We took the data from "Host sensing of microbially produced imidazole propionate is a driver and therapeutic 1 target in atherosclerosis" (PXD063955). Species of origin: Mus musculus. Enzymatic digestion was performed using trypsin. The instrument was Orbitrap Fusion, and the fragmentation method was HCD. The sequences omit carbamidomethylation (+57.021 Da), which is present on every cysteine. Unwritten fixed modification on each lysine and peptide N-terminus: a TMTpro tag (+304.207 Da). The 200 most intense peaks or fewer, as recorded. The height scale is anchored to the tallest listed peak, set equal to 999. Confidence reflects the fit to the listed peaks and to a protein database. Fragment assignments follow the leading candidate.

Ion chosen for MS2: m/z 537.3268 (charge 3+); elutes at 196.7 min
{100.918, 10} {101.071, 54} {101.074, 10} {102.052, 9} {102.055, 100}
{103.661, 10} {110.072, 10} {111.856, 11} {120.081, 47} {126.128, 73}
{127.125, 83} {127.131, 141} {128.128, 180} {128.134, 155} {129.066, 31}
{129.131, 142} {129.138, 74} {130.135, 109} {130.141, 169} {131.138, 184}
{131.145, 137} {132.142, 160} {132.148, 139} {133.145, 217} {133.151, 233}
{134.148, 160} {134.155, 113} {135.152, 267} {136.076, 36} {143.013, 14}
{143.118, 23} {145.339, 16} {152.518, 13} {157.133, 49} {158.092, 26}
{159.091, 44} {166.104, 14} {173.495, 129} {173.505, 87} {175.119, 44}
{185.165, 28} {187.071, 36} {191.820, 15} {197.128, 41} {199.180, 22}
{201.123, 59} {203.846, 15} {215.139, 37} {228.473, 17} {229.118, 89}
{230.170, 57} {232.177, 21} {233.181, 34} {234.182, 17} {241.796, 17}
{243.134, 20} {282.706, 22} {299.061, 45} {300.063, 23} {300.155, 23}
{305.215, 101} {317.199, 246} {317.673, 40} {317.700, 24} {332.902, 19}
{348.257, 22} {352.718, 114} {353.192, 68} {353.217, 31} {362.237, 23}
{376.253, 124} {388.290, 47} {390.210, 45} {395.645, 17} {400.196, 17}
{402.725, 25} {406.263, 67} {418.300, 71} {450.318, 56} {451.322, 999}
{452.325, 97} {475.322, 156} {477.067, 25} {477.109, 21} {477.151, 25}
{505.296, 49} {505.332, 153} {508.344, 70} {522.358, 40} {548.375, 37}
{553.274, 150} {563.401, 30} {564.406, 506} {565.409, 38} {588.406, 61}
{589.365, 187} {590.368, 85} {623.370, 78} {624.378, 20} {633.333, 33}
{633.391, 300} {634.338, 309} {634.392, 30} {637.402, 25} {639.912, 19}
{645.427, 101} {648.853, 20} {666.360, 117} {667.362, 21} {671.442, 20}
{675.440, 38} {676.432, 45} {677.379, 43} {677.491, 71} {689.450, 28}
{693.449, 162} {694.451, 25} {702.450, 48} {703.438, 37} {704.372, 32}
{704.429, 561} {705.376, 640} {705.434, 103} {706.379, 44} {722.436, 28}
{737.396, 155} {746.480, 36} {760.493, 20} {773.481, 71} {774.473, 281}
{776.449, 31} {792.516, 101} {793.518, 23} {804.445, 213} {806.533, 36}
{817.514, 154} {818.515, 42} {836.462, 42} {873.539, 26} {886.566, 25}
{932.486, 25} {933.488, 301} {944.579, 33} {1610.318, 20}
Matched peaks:
- 102.055: imm. E
- 126.128: reporter ion
- 127.125: reporter ion
- 127.131: reporter ion
- 128.128: reporter ion
- 128.134: reporter ion
- 129.131: reporter ion
- 129.138: reporter ion
- 130.135: reporter ion
- 130.141: reporter ion
- 131.138: reporter ion
- 131.145: reporter ion
- 132.142: reporter ion
- 132.148: reporter ion
- 133.145: reporter ion
- 133.151: reporter ion
- 134.148: reporter ion
- 134.155: reporter ion
- 135.152: reporter ion
- 282.706: y2 2+
- 300.155: int. EAV
- 305.215: whole tag
- 348.257: a1
- 376.253: b1
- 451.322: y1
- 452.325: y1 iso1
- 505.296: b2
- 564.406: y2
- 565.409: y2 iso1
- 634.338: b3
- 677.379: a4
- 677.491: y3
- 705.376: b4
- 706.379: b4 iso1
- 776.449: a5
- 804.445: b5
- 806.533: y4
- 933.488: b6
Possible sequences:
1. AEEAVELLK, secure
Formula: C60[13C]14H126N12[15N]4O22; Precursor error: +0.1 ppm; Intensity explained: 51%; Bonds covered: 8 of 8; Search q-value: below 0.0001; Neutral mass: 1608.959 Da; Residues whose order the peaks leave open: none